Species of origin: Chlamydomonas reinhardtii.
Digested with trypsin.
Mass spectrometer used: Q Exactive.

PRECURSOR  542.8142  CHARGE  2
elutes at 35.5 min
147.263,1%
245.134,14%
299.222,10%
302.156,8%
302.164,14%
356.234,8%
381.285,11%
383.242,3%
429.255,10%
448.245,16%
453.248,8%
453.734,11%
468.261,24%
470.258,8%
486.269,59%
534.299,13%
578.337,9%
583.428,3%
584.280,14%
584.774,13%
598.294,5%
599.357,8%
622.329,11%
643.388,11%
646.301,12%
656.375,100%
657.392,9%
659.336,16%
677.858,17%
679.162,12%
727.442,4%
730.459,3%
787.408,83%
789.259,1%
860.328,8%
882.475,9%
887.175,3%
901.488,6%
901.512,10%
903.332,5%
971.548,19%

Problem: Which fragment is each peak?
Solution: 656.375 -> y7, 787.408 -> y8, 971.548 -> y10, 429.255 -> b4, 486.269 -> b5, 599.357 -> b6, 468.261 -> b5-H2O, 534.299 -> p-NH3^2, 245.134 -> IM internal, 302.156 -> IMG internal

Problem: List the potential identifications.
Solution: LAIMGLPNAGK
ID confidence: secure, 99%

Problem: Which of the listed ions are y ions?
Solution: y7, y8 and y10.

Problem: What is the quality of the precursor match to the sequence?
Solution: The mass error is +2.6 ppm, as the calculated m/z is 542.8128.

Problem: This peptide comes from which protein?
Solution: GTPase Der (CHLRE_03g172250v5, A0A2K3DX45), residues 365 to 375.

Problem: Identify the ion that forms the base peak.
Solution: Peak m/z 656.375 -> y7: the last 7 residues (GLPNAGK), charge 1+.